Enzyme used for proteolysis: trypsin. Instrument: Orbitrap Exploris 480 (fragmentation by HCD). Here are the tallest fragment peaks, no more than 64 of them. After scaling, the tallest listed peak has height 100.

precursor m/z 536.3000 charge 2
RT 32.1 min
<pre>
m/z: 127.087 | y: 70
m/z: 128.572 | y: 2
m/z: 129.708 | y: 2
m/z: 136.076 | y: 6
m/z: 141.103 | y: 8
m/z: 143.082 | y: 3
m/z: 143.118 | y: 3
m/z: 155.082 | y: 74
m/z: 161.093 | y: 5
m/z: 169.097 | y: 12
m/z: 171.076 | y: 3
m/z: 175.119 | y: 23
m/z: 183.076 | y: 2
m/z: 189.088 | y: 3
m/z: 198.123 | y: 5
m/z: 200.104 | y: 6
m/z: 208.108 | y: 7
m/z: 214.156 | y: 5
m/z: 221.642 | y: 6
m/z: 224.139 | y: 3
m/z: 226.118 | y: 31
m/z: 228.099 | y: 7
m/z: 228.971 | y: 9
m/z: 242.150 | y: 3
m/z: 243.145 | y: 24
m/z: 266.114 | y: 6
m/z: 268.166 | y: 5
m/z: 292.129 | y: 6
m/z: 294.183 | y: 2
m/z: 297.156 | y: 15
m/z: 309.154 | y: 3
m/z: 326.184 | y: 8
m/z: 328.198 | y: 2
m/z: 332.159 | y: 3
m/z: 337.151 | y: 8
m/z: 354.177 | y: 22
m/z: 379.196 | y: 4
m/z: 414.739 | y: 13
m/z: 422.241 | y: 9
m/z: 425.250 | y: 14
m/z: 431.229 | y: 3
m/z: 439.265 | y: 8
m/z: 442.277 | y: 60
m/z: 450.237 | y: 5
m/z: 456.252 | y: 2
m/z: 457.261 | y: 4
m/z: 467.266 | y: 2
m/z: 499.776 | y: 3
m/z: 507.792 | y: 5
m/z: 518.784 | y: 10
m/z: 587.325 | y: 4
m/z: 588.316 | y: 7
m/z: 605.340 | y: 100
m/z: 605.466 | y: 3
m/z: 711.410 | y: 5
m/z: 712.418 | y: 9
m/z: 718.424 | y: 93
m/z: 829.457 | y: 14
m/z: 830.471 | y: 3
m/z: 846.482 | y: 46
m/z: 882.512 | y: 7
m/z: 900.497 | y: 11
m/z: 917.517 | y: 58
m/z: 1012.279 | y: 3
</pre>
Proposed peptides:
1) GPAQIYPAVR: high, 99%
Modified residues: none
Calculated monoisotopic mass: 1070.5873 Da
Error: -1.7 ppm
Explained intensity: 81%
Neutral mass: 1070.585 Da
Residues the ladder does not order: P7-V9
Identified fragments:
mz,ion
175.119,y1
442.277,y4
605.340,y5
718.424,y6
846.482,y7
917.517,y8
507.792,y9²⁺
155.082,b2
226.118,b3
354.177,b4
467.266,b5
328.198,y3-NH3
425.250,y4-NH3
588.316,y5-NH3
829.457,y7-NH3
900.497,y8-NH3
208.108,b3-H2O
337.151,b4-NH3
450.237,b5-NH3
127.087,a2
198.123,a3
326.184,a4
439.265,a5
141.103,int(PA-CO)
169.097,int(PA)
200.104,int(AQ)
214.156,int(QI-CO)
242.150,int(QI)
268.166,int(PAV)
297.156,int(PAQ)
332.159,int(YPA)
431.229,int(YPAV)
136.076,imm Y